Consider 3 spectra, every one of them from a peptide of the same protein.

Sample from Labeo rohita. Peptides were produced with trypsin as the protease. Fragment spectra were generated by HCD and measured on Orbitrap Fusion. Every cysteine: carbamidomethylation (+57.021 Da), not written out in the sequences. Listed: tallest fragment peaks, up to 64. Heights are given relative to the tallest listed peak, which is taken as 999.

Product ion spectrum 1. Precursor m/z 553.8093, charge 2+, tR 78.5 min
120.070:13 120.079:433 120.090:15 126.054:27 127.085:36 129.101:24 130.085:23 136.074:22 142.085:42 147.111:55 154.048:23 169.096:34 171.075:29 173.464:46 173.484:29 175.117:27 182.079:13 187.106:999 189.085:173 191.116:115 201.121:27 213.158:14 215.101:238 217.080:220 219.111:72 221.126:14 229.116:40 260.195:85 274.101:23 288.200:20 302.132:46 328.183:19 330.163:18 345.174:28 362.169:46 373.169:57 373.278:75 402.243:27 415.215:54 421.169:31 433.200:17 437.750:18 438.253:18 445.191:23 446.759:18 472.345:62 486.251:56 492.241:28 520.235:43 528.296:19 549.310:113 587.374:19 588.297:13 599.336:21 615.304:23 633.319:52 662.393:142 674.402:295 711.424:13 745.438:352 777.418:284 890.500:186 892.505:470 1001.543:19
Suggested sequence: DVFASDVLLK [0.99]
Fragment matches:
* 187.106 = a2
* 892.505 = y8
* 120.079 = imm. F
* 745.438 = y7
* 674.402 = y6
* 215.101 = b2
* 191.116 = internal FA-CO
* 260.195 = y2
* 373.278 = y3
* 219.111 = internal FA
* 472.345 = y4
* 373.169 = internal ASDV
* 147.111 = y1
* 415.215 = internal SDVL
* 302.132 = internal SDV
* 362.169 = b3
* 520.235 = b5
* 421.169 = internal FASD
* 492.241 = a5
* 129.101 = y1-H2O
* 274.101 = internal ASD
* 130.085 = y1-NH3
* 587.374 = y5
* 328.183 = internal DVL
* 438.253 = y8-H2O++ iso1
* 446.759 = y8++
* 437.750 = y8-H2O++
* 433.200 = b4
* 213.158 = internal VL

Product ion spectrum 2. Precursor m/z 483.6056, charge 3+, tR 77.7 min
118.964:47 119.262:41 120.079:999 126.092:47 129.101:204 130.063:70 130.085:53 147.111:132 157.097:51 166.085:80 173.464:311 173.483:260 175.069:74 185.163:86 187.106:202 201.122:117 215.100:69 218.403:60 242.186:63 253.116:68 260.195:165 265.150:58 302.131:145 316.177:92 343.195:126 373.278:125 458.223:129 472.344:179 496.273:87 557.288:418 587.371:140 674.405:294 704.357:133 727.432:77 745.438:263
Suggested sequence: DVKDVFASDVLLK [0.99]
Fragment matches:
* 120.079 = imm. F
* 557.288 = b5
* 674.405 = y6
* 745.438 = y7
* 129.101 = y1-H2O
* 187.106 = a2
* 472.344 = y4
* 260.195 = y2
* 302.131 = internal SDV
* 587.371 = y5
* 704.357 = b6
* 147.111 = y1
* 458.223 = b4
* 343.195 = b3
* 373.278 = y3
* 727.432 = y7-H2O
* 215.100 = b2
* 242.186 = y2-H2O
* 130.085 = y1-NH3

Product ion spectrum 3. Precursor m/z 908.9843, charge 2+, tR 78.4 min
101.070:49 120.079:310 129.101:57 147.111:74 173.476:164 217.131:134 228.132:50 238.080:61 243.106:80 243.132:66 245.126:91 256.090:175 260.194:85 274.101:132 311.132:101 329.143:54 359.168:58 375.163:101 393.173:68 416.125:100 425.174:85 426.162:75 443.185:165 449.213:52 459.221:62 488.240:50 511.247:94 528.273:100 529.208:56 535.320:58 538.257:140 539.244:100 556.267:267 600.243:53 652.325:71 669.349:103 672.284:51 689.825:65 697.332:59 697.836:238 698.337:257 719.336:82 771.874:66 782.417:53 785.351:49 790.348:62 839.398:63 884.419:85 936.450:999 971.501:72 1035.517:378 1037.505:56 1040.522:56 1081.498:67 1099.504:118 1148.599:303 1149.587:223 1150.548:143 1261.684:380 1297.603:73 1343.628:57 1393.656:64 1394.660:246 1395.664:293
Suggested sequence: EAQNIIIVPGYGLCAAK [0.99]
Fragment matches:
* 936.450 = y9
* 1261.684 = y12
* 1035.517 = y10
* 1148.599 = y11
* 556.267 = b5
* 443.185 = b4
* 538.257 = b5-H2O
* 669.349 = b6
* 375.163 = internal PGYG
* 311.132 = b3-H2O
* 539.244 = b5-NH3
* 528.273 = a5
* 425.174 = b4-H2O
* 243.106 = internal QN
* 426.162 = b4-NH3
* 147.111 = y1
* 652.325 = b6-NH3
* 839.398 = y8
* 129.101 = y1-H2O
* 329.143 = b3
* 449.213 = y4
* 228.132 = internal NI
* 101.070 = imm. Q

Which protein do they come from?
NAD(P) transhydrogenase, mitochondrial (ROHU_020409, A0A498N8P1).

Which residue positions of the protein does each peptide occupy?
DVKDVFASDVLLK (114-126), DVFASDVLLK (117-126), EAQNIIIVPGYGLCAAK (903-919).

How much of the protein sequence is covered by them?
Sequence coverage: 30/1063 residues, 3%.